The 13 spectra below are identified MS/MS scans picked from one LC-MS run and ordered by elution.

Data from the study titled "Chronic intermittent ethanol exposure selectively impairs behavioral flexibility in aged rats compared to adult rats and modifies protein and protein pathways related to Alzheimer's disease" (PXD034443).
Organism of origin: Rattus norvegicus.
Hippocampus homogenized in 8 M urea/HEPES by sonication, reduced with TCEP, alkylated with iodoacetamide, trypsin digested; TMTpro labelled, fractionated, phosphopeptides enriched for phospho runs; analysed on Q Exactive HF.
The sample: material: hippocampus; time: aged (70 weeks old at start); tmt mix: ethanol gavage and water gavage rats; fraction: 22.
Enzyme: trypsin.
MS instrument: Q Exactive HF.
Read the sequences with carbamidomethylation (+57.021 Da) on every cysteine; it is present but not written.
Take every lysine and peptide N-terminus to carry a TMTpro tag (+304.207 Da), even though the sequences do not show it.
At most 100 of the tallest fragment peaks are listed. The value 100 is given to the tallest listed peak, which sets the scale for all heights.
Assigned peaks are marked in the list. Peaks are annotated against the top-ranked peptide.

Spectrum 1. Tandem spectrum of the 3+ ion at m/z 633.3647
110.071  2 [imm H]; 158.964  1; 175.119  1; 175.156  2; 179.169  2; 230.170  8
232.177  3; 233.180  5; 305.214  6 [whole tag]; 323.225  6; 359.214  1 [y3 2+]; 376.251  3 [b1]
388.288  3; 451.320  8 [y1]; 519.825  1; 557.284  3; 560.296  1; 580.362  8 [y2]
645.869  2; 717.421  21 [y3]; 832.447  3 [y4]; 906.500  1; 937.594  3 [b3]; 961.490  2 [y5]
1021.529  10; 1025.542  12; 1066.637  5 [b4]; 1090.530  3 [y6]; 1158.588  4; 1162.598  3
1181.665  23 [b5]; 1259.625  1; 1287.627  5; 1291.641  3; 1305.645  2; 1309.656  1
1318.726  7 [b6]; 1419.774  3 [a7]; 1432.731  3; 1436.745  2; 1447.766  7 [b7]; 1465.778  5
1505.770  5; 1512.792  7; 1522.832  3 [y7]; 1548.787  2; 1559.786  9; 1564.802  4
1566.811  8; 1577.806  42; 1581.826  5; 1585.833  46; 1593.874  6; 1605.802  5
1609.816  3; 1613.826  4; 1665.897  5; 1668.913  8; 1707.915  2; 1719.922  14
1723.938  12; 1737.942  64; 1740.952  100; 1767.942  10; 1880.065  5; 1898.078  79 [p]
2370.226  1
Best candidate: AKEEDHEK (secure)
Elemental formula: C64[13C]21H139N15[15N]6O26
Matched intensity: 29%
Observed mass: 1897.072 Da

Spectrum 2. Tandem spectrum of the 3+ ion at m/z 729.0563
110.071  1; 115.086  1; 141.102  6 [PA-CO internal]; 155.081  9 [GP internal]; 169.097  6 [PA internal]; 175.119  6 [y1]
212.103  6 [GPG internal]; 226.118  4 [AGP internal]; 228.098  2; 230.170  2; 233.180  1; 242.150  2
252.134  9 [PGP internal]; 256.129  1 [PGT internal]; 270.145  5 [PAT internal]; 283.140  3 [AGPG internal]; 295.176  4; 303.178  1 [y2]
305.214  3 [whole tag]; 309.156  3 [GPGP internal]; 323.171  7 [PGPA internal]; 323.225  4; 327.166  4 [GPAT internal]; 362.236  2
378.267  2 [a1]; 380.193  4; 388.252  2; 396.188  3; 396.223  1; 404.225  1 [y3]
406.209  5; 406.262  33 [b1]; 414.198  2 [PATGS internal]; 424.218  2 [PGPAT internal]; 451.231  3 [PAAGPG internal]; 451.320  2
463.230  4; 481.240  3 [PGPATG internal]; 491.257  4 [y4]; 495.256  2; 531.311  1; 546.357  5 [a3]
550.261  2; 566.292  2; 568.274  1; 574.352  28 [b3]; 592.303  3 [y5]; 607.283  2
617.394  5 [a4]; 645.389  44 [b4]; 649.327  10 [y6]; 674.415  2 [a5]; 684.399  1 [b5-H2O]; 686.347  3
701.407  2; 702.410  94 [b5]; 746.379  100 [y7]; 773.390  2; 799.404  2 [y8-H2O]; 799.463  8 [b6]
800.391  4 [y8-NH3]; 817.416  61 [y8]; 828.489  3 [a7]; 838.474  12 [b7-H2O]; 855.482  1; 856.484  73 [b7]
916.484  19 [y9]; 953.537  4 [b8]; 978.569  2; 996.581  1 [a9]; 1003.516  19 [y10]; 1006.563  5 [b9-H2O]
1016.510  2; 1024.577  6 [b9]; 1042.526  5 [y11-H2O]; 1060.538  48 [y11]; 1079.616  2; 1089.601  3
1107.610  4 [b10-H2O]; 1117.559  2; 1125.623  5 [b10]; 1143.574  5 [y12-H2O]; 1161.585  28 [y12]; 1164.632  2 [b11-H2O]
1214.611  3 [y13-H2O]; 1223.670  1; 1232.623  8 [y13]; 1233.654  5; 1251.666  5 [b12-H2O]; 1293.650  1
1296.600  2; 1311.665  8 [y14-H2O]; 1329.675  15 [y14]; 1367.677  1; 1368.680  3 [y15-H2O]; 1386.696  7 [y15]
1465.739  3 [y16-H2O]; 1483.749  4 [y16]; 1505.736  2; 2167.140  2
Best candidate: TPAAGPGPATGSVAPGTSTQR (secure)
Elemental formula: C86[13C]7H154N26[15N]2O32
Matched intensity: 90%
Observed mass: 2184.147 Da

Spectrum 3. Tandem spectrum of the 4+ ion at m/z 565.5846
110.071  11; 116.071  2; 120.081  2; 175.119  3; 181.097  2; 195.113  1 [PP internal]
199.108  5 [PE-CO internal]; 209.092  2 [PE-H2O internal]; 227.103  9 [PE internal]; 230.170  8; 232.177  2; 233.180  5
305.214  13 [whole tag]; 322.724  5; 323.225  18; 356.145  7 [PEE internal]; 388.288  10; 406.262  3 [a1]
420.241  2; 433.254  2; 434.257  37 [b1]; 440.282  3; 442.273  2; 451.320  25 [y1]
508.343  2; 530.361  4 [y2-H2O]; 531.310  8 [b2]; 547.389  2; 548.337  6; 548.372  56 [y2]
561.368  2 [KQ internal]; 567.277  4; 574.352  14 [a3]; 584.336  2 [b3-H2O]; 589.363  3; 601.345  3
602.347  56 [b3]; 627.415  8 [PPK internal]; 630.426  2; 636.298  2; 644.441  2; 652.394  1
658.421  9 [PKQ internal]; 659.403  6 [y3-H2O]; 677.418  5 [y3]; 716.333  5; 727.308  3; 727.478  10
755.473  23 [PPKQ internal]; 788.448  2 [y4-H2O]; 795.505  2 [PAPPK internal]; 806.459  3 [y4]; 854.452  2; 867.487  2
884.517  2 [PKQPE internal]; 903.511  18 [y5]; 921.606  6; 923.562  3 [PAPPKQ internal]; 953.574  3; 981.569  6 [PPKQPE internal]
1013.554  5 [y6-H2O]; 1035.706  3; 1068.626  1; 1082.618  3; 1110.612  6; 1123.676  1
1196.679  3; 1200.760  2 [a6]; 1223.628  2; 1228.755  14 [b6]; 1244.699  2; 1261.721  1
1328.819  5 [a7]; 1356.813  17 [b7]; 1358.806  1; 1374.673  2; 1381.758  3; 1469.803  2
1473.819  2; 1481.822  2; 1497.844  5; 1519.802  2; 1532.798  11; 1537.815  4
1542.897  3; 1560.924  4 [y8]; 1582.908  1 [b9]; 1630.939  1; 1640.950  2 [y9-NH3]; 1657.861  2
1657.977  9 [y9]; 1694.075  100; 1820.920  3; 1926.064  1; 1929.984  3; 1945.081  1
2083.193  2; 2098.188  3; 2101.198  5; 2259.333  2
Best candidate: EPAPPKQPEEPK (secure)
Elemental formula: C84[13C]21H170N18[15N]6O29
Matched intensity: 55%
Observed mass: 2258.309 Da

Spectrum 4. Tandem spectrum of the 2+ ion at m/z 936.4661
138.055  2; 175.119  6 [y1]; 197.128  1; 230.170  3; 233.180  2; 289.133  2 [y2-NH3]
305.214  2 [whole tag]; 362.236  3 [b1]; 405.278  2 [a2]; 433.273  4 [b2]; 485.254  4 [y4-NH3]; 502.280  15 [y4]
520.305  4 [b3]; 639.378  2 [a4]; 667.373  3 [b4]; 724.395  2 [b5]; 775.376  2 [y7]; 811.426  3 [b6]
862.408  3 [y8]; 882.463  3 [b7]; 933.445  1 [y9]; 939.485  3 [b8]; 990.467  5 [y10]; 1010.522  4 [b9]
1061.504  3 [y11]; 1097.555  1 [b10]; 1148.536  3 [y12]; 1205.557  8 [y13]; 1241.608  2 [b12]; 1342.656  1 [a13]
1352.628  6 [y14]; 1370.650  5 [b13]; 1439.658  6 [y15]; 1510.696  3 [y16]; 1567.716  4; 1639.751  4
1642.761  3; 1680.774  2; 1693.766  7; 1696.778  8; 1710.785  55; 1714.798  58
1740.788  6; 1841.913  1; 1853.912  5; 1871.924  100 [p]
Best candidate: GASFGSAGASGSEPVMR (secure)
Elemental formula: C72[13C]7H127N21[15N]2O27S
Matched intensity: 57%
Observed mass: 1870.918 Da

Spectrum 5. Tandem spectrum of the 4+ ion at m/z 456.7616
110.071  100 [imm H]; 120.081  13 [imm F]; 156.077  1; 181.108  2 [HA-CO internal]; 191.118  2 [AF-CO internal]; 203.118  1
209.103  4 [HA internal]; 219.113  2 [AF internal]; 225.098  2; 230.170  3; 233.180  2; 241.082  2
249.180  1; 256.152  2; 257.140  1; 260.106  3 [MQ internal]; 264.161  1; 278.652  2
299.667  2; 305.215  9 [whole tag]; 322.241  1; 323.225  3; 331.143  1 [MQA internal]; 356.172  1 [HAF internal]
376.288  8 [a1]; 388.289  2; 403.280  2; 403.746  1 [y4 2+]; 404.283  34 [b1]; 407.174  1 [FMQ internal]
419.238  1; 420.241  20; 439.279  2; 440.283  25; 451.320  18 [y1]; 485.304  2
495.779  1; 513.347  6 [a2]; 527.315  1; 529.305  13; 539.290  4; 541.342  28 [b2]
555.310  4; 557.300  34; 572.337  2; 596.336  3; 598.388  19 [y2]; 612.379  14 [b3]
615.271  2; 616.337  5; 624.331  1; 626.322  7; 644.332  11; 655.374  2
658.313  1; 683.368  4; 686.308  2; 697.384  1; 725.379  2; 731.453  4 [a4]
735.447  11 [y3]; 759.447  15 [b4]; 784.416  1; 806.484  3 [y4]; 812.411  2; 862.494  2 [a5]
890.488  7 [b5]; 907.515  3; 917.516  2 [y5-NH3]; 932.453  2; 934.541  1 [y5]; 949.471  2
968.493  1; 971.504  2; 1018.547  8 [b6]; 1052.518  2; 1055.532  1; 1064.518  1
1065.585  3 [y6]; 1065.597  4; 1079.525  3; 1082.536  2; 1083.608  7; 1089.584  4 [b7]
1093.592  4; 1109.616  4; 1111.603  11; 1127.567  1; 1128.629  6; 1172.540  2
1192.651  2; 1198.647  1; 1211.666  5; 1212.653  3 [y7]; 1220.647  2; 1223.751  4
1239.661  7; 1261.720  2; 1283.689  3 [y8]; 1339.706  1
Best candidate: VHAFMQAHFK (secure)
Elemental formula: C73[13C]14H132N18[15N]4O18S
Matched intensity: 56%
Observed mass: 1823.017 Da

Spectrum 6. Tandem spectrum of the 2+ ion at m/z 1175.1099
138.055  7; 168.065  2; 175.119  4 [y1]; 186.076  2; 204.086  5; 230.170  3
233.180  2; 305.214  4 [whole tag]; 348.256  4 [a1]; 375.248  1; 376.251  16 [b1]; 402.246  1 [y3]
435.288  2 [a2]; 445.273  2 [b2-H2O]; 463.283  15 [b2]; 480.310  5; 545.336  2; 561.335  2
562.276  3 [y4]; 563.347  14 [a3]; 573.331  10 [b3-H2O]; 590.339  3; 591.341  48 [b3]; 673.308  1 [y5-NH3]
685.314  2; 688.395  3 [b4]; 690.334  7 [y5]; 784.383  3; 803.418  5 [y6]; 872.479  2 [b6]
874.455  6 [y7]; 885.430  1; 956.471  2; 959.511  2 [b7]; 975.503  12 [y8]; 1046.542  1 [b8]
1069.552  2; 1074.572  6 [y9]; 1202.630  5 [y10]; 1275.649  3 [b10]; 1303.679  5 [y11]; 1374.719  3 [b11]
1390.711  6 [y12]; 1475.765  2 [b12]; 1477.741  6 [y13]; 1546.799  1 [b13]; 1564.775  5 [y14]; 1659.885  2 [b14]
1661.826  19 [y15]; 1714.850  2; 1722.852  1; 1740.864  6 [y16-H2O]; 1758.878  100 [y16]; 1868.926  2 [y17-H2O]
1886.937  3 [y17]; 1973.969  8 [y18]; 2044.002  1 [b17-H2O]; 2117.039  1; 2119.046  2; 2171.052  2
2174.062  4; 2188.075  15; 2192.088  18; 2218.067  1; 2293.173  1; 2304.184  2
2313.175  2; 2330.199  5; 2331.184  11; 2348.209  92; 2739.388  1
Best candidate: ASQPPSSSTQVTAIQCNIR (secure)
Elemental formula: C91[13C]7H166N28[15N]2O34S
Matched intensity: 63%
Observed mass: 2348.205 Da

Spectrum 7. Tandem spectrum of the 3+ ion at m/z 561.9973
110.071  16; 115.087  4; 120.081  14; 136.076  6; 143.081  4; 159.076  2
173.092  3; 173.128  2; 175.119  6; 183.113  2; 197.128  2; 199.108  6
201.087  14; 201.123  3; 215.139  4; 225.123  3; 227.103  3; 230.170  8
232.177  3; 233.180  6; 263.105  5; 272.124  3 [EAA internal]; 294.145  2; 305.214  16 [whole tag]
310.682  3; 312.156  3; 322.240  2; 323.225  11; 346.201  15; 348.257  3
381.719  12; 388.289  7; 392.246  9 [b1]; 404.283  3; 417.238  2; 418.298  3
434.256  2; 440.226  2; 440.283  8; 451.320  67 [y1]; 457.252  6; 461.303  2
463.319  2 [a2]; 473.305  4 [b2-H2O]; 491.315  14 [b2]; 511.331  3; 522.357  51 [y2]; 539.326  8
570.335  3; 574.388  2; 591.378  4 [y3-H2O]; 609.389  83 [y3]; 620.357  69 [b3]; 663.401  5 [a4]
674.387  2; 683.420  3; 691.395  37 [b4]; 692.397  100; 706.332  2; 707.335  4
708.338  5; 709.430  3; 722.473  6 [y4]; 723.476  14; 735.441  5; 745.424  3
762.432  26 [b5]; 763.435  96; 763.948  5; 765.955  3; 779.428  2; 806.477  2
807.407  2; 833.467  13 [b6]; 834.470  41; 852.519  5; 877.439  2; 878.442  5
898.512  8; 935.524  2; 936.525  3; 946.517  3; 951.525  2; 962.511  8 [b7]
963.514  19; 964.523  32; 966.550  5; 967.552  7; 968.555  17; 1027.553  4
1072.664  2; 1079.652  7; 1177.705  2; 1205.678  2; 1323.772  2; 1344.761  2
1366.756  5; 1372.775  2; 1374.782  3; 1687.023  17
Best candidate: SVEAAAELSAK (secure)
Elemental formula: C61[13C]14H128N14[15N]4O24
Matched intensity: 39%
Observed mass: 1682.970 Da

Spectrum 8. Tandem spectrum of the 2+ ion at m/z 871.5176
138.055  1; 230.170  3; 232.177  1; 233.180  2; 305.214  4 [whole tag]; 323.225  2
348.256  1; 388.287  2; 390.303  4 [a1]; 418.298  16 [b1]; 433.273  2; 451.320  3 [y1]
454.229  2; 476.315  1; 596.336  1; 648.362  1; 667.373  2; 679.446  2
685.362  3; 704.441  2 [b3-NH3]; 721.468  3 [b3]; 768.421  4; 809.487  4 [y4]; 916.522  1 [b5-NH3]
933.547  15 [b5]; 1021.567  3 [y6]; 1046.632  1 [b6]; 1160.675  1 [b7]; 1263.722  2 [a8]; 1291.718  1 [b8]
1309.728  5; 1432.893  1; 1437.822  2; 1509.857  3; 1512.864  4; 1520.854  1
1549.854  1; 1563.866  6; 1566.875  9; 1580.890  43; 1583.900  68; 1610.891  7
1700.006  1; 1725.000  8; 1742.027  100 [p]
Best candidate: LFRPDLNMK (secure)
Elemental formula: C67[13C]14H134N16[15N]4O19S
Matched intensity: 46%
Observed mass: 1741.021 Da

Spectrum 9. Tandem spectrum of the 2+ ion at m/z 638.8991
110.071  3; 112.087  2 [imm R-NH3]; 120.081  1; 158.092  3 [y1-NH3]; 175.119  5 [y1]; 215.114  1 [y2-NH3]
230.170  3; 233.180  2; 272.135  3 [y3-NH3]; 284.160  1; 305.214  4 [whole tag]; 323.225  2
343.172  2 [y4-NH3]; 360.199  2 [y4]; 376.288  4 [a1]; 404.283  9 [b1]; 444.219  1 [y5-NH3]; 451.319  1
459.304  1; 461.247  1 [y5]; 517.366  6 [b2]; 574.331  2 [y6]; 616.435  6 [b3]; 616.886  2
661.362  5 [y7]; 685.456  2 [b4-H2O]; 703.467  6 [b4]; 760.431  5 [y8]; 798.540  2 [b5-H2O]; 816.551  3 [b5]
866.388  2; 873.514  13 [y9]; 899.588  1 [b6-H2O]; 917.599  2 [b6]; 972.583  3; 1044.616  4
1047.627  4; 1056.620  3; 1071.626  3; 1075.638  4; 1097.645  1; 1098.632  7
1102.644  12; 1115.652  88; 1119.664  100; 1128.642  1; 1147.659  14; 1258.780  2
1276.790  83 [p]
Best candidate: VLVSLTAGGR (secure)
Elemental formula: C50[13C]7H102N14[15N]2O16
Matched intensity: 40%
Observed mass: 1275.784 Da

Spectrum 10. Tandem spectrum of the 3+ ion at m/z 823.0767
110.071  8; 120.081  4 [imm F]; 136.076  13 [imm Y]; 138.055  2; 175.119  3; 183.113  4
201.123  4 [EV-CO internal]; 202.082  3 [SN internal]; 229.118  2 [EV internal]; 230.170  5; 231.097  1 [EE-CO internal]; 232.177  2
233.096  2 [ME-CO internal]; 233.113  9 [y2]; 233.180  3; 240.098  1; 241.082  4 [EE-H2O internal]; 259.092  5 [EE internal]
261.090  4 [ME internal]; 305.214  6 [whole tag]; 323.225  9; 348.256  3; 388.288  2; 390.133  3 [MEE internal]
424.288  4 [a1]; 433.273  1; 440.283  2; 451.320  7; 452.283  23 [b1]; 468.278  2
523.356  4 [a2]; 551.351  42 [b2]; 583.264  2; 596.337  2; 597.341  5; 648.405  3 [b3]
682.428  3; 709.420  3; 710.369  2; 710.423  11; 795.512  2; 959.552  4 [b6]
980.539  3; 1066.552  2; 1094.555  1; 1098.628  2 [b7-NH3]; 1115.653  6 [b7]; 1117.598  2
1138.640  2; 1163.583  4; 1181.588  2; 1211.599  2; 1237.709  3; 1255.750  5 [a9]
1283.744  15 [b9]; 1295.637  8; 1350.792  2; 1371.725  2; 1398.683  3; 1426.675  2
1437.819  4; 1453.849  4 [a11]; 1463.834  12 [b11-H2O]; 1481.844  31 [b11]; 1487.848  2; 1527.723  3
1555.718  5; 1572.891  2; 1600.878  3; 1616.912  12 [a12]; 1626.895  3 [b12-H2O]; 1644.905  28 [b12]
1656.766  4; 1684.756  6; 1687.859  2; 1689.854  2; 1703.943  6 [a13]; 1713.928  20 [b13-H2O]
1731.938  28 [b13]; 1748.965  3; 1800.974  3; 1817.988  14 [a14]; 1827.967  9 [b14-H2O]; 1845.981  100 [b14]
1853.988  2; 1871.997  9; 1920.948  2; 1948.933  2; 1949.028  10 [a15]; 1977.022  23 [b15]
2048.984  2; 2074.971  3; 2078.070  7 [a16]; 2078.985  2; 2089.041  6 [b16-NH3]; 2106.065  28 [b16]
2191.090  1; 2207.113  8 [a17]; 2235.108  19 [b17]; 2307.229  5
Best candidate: FVPPVDRPAPTYSNMEEVD (secure)
Elemental formula: C104[13C]7H168N24[15N]2O35S
Matched intensity: 74%
Observed mass: 2466.208 Da

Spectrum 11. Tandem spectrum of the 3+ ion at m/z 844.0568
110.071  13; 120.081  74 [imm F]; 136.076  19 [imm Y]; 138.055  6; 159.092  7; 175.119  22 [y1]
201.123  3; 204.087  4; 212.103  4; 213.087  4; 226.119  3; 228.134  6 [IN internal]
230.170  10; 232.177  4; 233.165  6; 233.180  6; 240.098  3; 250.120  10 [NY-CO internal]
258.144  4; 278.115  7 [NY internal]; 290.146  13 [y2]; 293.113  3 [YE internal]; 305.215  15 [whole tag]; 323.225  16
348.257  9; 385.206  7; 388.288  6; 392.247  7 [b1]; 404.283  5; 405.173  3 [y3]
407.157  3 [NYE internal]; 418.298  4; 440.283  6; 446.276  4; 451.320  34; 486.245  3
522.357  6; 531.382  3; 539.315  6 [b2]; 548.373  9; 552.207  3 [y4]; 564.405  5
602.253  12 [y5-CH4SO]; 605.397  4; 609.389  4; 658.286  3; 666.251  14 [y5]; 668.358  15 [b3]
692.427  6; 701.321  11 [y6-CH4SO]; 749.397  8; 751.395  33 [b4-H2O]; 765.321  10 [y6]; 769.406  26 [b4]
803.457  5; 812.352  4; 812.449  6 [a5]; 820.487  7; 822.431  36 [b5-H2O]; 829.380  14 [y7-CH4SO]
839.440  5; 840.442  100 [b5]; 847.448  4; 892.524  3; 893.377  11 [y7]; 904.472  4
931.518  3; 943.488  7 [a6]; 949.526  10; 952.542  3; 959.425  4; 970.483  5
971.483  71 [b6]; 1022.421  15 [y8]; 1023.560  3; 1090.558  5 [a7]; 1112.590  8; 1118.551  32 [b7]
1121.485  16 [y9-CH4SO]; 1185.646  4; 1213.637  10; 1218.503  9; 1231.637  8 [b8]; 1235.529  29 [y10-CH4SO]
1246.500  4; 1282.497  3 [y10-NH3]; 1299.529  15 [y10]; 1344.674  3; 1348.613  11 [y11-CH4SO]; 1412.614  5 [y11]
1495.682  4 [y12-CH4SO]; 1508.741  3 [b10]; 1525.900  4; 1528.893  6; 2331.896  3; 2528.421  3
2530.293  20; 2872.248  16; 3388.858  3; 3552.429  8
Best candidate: SFETAMFINYEQVNM[+15.9949]DDR (secure)
Elemental formula: C103[13C]7H165N25[15N]2O37S2
Matched intensity: 65%
Observed mass: 2529.149 Da

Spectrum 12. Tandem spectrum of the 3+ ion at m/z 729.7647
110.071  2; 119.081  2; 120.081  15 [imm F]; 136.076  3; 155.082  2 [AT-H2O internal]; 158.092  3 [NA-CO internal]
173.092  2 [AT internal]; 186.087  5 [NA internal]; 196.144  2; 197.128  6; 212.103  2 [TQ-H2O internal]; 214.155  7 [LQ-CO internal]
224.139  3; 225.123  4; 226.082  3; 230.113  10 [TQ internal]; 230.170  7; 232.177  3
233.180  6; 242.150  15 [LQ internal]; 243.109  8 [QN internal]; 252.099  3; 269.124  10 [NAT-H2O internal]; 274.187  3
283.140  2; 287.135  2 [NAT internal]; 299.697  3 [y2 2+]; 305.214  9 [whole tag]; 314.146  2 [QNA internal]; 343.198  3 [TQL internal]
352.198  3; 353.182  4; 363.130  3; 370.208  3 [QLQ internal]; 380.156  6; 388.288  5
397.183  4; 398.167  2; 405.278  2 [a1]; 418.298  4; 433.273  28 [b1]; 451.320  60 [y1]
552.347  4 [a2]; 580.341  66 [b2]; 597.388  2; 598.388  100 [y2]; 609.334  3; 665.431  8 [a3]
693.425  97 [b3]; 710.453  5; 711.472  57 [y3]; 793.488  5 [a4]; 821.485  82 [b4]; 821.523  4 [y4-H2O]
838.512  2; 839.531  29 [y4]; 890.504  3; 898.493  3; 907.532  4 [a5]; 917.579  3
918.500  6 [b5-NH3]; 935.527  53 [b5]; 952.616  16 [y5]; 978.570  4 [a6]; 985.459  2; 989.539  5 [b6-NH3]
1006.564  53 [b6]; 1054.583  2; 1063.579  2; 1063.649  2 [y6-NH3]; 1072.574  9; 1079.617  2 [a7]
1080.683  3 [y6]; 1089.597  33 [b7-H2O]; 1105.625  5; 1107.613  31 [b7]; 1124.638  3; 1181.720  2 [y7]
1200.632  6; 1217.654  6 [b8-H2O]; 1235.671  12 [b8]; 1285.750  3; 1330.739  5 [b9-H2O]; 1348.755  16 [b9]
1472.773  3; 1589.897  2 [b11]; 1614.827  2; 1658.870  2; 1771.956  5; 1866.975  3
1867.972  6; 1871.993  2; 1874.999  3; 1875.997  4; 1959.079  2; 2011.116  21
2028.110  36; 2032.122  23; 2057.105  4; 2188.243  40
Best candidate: QFLQNATQLQLFK (secure)
Elemental formula: C89[13C]14H165N21[15N]4O26
Matched intensity: 76%
Observed mass: 2186.272 Da

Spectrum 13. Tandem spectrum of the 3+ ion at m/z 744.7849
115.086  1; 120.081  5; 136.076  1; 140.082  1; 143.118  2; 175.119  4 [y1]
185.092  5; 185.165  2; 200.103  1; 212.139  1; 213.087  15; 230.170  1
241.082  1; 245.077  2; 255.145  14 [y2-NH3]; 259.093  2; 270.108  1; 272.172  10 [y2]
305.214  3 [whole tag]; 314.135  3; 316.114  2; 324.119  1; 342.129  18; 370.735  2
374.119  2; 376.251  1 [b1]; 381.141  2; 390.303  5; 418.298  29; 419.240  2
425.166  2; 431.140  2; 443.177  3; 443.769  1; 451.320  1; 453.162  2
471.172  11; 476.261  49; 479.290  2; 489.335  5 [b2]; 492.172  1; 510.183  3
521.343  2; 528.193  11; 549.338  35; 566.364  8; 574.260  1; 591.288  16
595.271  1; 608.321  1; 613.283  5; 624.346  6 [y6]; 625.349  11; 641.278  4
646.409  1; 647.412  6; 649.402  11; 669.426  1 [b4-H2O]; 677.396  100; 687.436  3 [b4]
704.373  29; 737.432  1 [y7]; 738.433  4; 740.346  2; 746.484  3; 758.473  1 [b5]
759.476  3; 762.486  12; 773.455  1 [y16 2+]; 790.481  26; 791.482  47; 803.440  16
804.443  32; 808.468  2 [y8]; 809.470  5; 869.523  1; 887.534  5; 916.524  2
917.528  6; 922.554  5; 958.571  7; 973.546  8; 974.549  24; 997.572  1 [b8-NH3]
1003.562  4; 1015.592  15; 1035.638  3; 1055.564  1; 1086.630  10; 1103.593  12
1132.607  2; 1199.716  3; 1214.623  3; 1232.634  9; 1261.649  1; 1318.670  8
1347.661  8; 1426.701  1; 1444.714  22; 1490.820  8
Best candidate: ALPTAQAGALLLALPPASPR (probable)
Elemental formula: C96[13C]7H175N25[15N]2O27
Matched intensity: 7%
Observed mass: 2231.333 Da
Likely co-fragmented peptide: LMQIPDEEGIVIDGFPR (3+, m/z 745.07): y3 419.240, y4 476.261, b2 549.338, y5 591.288, b3 677.396, y6 704.373, b4 790.481, y7 803.440, b5 887.534, y8 916.524, y9 973.546